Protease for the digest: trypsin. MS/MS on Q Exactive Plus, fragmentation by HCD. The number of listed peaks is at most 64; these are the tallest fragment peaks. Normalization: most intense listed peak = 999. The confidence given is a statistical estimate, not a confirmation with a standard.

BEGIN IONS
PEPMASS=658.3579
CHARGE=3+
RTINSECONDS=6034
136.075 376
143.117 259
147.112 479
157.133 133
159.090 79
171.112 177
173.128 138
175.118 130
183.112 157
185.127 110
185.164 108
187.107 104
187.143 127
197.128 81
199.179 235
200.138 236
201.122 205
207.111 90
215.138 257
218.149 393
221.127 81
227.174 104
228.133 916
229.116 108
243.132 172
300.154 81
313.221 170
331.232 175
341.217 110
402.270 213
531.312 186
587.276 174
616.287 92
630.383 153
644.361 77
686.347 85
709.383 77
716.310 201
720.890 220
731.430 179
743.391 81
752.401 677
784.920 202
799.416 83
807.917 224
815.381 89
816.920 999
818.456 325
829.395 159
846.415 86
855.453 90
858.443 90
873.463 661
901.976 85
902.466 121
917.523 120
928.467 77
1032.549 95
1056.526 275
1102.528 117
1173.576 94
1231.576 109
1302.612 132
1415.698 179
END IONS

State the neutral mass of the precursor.
1972.052 Da, from (m/z − 1.00728) × 3.

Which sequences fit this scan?
GGLLESERVDVSTVEALAK, confident, 99%

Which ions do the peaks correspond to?
143.117 (GL-CO internal) | 147.112 (y1) | 157.133 (AL-CO internal) | 171.112 (GL internal) | 185.127 (AL internal) | 187.107 (VS internal) | 199.179 (LL-CO internal) | 200.138 (a3) | 201.122 (y2-NH3) | 215.138 (LE-CO internal) | 218.149 (y2) | 227.174 (LL internal) | 228.133 (b3) | 229.116 (VE internal) | 243.132 (LE internal) | 300.154 (VEA internal) | 313.221 (y3-H2O) | 331.232 (y3) | 341.217 (b4) | 402.270 (y4) | 531.312 (y5) | 630.383 (y6) | 644.361 (y12²⁺) | 731.430 (y7) | 743.391 (y14-H2O²⁺) | 752.401 (y14²⁺) | 807.917 (y15-H2O²⁺) | 816.920 (y15²⁺) | 818.456 (y8) | 873.463 (y16²⁺) | 917.523 (y9) | 1032.549 (y10) | 1056.526 (b10)

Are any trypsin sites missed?
1 found, after R8.

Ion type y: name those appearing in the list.
y1, y2, y3, y4, y5, y6, y7, y8, y9, y10, y12, y14, y15 and y16.